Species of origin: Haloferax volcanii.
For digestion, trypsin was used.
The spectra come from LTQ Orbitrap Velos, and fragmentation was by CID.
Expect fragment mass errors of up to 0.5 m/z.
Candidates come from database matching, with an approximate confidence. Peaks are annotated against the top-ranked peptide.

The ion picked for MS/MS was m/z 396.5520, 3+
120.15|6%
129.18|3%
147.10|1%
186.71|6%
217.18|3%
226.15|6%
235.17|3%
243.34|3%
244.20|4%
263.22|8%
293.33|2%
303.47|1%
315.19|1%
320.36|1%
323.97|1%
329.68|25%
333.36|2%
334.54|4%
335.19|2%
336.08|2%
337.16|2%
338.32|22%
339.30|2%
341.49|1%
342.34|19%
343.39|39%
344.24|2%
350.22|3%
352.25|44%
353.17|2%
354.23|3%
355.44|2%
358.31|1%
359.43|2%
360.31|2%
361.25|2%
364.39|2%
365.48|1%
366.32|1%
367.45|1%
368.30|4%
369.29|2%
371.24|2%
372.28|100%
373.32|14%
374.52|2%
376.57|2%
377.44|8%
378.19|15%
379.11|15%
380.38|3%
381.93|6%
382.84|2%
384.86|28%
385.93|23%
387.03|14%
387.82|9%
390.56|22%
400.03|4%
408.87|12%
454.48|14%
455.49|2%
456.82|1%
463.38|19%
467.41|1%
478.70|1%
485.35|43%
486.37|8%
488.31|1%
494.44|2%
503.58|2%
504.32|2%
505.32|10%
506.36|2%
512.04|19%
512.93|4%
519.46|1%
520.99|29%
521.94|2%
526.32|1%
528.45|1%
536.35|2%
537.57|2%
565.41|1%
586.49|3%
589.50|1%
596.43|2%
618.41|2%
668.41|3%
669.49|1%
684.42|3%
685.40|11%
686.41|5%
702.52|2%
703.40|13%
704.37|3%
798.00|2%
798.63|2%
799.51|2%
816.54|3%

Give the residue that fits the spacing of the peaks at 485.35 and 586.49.
Gap: 101.14 | Match: threonine (T) | Residue mass: 101.05

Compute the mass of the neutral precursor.
The value is 1186.634 Da, the product of (m/z − 1.00728) and 3.

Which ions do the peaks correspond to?
y3 +PQK at 372.28; y4 +I at 485.35; y5 +T at 586.49; y6^2 +P at 342.34; y8^2 +KN at 463.38; y9^2 +D at 520.99; b2 +FD at 263.22; b4 +KN at 505.32; b6 +PT at 703.40; b6^2 at 352.25; b7 +I at 816.54; b7^2 at 408.87; y3-18 at 354.23; y8-18^2 at 454.48; b6-18 at 685.40; b6-18^2 at 343.39; a2 at 235.17; y3 iso1 at 373.32; y4 iso1 at 486.37; b4 iso1 at 506.36; b6 iso1 at 704.37

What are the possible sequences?
FDKNPTIPQK (99%)

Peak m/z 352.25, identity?
m/z 352.25: b6^2, the first 6 residues (FDKNPT), charge 2+.

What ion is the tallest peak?
Ion: y3. m/z: 372.28. Corresponds to the last 3 residues (PQK), charge 1+.